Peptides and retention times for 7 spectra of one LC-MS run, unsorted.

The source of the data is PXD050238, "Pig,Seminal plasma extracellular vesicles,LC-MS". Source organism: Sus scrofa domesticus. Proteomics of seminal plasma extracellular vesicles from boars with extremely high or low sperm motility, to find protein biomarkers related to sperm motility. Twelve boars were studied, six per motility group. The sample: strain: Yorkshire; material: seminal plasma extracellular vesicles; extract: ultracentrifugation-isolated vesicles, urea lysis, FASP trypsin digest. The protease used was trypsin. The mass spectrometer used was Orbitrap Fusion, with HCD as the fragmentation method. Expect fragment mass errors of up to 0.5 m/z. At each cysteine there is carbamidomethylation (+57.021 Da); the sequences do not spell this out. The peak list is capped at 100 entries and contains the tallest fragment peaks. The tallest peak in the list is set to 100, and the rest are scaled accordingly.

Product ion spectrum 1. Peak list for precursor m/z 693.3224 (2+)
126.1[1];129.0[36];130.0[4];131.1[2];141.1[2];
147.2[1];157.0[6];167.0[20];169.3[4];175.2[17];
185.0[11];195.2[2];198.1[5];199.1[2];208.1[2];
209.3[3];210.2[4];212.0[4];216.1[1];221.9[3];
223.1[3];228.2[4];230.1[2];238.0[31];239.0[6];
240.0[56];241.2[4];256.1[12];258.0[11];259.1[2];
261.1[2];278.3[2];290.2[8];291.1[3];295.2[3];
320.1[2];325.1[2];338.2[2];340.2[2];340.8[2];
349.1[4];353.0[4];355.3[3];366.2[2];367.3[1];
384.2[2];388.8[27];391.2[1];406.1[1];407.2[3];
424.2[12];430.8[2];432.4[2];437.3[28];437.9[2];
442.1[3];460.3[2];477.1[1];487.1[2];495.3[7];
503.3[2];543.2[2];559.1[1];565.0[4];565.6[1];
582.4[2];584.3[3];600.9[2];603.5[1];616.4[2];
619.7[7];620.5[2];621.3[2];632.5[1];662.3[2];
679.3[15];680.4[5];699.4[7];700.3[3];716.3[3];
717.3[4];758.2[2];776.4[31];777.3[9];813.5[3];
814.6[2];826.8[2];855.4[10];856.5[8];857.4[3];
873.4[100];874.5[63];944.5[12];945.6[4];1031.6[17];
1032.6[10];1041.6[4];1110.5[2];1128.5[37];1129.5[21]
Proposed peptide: [Acetyl]-SQPSAPPPYEDR (99%)
Peaks accounted for: y1 (175.2), b2-H2O (240.0), b2 (258.0), y2 (290.2), b3 (355.3), y6++ (388.8), b4-H2O (424.2), y7++ (437.3), b4 (442.1), b5-H2O (495.3), y5-NH3 (662.3), y5 (679.3), y5 M+1 (680.4), y6 (776.4), y6 M+1 (777.3), y7-H2O (855.4), y7 (873.4), y7 M+1 (874.5), y8 (944.5), y8 M+1 (945.6), y9 (1031.6), y9 M+1 (1032.6), y10-H2O (1110.5), y10 (1128.5), y10 M+1 (1129.5)
Eluted at 22.1 min

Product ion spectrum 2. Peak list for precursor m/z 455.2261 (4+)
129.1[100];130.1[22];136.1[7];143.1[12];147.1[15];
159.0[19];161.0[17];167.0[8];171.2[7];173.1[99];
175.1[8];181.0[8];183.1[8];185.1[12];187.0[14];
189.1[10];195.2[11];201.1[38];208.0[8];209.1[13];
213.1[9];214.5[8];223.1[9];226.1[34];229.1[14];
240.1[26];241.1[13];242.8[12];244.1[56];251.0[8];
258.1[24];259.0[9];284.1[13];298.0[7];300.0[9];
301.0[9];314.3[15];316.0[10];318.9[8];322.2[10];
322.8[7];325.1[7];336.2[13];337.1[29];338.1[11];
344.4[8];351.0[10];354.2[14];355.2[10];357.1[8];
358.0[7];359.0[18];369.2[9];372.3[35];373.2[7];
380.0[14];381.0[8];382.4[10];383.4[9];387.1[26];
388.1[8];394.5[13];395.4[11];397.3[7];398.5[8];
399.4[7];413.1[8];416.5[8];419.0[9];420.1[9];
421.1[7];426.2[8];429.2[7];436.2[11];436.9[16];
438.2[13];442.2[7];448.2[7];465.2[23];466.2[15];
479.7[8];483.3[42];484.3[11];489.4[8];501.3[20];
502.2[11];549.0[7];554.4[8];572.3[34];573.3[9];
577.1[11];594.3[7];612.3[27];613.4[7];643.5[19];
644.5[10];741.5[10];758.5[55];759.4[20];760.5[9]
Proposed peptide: ENKEEETSIDAAEKPK (98%)
Peaks accounted for: y1-H2O (129.1), y1 (147.1), y2-H2O or b2-H2O (226.1), y2 or b2 (244.1), y3 (372.3), y3 M+1 (373.2), y4 or b4 (501.3), y5-H2O (554.4), y5 (572.3), y5 M+1 (573.3), b5-H2O (612.3), y6 (643.5), y6 M+1 (644.5), y7 (758.5)
Eluted at 8.8 min

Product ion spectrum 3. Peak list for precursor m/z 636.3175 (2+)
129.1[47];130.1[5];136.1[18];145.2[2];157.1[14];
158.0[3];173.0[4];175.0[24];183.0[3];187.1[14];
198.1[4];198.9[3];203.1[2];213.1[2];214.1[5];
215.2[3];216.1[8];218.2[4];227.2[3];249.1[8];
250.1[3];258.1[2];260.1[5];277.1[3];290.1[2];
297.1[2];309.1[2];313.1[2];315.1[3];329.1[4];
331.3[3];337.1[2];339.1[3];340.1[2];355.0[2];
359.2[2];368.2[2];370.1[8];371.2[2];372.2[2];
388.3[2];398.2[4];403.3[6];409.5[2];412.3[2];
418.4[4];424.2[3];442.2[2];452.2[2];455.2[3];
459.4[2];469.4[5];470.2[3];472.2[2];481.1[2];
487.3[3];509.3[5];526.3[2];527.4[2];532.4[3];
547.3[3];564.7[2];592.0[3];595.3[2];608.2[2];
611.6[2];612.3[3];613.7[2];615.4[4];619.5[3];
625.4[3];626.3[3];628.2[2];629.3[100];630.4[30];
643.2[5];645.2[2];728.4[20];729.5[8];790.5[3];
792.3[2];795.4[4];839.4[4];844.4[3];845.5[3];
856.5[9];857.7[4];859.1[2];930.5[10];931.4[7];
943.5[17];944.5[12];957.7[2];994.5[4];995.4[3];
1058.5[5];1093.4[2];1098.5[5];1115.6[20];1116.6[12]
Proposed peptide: GVGDSQVPEIDR (99%)
Peaks accounted for: a2 (129.1), b2 (157.1), y1 (175.0), b3 (214.1), y2 (290.1), b4 (329.1), a5 (388.3), b5-H2O (398.2), y3 (403.3), b6-H2O (526.3), y4 (532.4), y5-NH3 (612.3), b7-H2O (625.4), y5 (629.3), y5 M+1 (630.4), b7 (643.2), y6 (728.4), y6 M+1 (729.5), y7-NH3 (839.4), y7 (856.5), y7 M+1 (857.7), y8 (943.5), y8 M+1 (944.5), y9 (1058.5), y10-NH3 (1098.5), y10 (1115.6), y10 M+1 (1116.6)
Eluted at 24.8 min

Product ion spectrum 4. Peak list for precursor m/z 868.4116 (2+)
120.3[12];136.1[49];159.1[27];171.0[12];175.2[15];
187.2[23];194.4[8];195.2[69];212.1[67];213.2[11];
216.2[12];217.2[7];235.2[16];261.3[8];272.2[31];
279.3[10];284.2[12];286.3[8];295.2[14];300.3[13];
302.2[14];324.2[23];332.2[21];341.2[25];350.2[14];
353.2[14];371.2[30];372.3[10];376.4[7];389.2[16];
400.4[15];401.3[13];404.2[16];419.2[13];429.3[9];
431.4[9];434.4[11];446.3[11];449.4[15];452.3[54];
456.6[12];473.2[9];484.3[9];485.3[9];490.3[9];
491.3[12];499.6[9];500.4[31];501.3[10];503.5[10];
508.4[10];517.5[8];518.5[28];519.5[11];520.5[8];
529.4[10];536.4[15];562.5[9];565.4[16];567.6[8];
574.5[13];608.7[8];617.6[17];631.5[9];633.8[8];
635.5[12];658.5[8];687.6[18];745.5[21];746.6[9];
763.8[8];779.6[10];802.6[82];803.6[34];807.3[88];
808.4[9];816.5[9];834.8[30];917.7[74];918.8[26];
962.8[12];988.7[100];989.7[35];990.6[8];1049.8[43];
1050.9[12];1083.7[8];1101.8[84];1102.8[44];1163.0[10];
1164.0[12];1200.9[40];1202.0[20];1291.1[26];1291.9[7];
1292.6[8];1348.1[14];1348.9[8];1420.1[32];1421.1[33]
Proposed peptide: SVDSFVLADGSEEQPR (99%)
Peaks accounted for: imm(F) (120.3), y1 (175.2), b2 (187.2), y2 (272.2), b3 (302.2), b4 (389.2), y3 (400.4), a5 (508.4), b5-H2O (518.5), b5-H2O M+1 (519.5), y4 (529.4), b5 (536.4), b6-H2O (617.6), b6 (635.5), y5 (658.5), y6 (745.5), y6 M+1 (746.6), y7 (802.6), y7 M+1 (803.6), y8 (917.7), y8 M+1 (918.8), y9 (988.7), y9 M+1 (989.7), y10-H2O (1083.7), y10 (1101.8), y10 M+1 (1102.8), y11 (1200.9), y11 M+1 (1202.0), y12 (1348.1), y12 M+1 (1348.9)
Eluted at 40.2 min

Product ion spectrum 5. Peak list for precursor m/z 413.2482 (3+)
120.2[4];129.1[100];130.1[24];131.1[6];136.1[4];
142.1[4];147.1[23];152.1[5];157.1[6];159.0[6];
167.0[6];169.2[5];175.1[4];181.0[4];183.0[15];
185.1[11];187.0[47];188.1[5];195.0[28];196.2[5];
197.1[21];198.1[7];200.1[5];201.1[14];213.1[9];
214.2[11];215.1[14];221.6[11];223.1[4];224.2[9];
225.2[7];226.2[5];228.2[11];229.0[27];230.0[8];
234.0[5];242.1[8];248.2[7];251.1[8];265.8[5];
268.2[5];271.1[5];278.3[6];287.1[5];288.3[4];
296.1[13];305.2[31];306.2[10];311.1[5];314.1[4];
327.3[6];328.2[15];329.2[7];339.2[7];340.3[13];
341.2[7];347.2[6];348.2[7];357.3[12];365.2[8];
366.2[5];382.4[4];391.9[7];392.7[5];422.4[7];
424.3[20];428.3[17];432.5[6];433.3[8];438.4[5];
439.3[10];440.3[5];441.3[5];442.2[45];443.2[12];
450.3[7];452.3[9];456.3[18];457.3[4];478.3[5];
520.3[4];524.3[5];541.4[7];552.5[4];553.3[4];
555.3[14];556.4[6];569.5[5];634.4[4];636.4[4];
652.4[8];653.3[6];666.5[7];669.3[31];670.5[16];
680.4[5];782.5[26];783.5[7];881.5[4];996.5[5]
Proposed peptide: KLDVINLHGTK (99%)
Peaks accounted for: y1-H2O (129.1), y1 (147.1), a2 (214.2), y4++ (221.6), b2-H2O (224.2), b4++ (229.0), y2 (248.2), y5++ (278.3), y3 (305.2), b3-H2O (339.2), b3-NH3 (340.3), b3 (357.3), y7++ (391.9), y4-H2O (424.3), a4 (428.3), b4-NH3 (439.3), y4 (442.2), y4 M+1 (443.2), b4 (456.3), b4 M+1 (457.3), y5 or y10++ (555.3), y6 (669.3), y6 M+1 (670.5), y7 (782.5), y7 M+1 (783.5), y8 (881.5), y9 (996.5)
Eluted at 22.0 min

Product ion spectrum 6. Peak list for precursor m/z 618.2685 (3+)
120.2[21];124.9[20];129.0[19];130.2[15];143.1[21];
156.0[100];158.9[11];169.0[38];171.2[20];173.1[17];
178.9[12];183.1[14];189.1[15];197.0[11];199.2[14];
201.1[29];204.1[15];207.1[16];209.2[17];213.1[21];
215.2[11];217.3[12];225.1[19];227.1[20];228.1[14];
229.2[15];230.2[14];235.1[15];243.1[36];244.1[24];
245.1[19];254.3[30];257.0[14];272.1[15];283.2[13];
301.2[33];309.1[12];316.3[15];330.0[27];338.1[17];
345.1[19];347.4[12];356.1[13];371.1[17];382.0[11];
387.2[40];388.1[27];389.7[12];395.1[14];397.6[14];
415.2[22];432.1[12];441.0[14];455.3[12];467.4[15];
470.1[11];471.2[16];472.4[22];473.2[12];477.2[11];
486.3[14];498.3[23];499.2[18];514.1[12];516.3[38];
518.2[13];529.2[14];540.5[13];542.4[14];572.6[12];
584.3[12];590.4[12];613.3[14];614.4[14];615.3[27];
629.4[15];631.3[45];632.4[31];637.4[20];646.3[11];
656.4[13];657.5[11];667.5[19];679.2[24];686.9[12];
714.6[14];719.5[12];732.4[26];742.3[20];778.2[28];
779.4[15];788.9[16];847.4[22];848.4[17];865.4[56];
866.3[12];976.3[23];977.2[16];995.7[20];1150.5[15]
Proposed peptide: ISAAASDSGVESFDEGSSH (99%)
Peaks accounted for: y1 (156.0), b2-H2O (183.1), b2 (201.1), y2-H2O (225.1), y2 (243.1), b3 (272.1), y3 (330.0), y4 (387.2), y5 (516.3), y6 (631.3), b9-H2O (742.3), y7 (778.2), y8 (865.4), y8 M+1 (866.3), y11 (1150.5)
Eluted at 27.1 min

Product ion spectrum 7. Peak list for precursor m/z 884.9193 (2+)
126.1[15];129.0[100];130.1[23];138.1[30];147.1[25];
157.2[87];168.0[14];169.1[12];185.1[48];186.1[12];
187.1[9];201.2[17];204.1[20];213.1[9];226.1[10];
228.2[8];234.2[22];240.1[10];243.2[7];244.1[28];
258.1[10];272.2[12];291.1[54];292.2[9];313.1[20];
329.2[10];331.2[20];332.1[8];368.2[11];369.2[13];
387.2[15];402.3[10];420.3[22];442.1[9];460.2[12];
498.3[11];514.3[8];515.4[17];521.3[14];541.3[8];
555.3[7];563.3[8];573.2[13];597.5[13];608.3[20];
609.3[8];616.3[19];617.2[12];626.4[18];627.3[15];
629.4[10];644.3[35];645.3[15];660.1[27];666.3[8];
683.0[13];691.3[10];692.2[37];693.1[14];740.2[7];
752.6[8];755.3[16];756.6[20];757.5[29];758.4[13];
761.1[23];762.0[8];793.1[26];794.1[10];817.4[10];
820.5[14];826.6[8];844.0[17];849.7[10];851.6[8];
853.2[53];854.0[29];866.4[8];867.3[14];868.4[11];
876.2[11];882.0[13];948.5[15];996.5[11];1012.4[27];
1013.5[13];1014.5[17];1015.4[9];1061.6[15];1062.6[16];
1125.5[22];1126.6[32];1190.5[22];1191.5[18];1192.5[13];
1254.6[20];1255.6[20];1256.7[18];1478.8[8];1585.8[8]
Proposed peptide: AISDKELQEM[Oxidation]STEGSK (99%)
Peaks accounted for: y1-H2O (129.0), y1 (147.1), a2 (157.2), b2 (185.1), y2 (234.2), a3 (244.1), b3 (272.2), y3 (291.1), b4-H2O (369.2), b4 (387.2), y4 (420.3), b5-NH3 (498.3), b5 (515.4), y5 (521.3), y10++ (563.3), y6 (608.3), y6 M+1 (609.3), a6 (616.3), b6-H2O (626.4), b6 (644.3), b6 M+1 (645.3), y12++ (692.2), y7 (755.3), b7 (757.5), b7 M+1 (758.4), y8-H2O (866.4), prec-H2O++ (876.2), b9-H2O (996.5), y9 (1012.4), y9 M+1 (1013.5), b9 (1014.5), b9 M+1 (1015.4), y10 (1125.5), y11 (1254.6), y11 M+1 (1255.6), b13 (1478.8)
Eluted at 14.6 min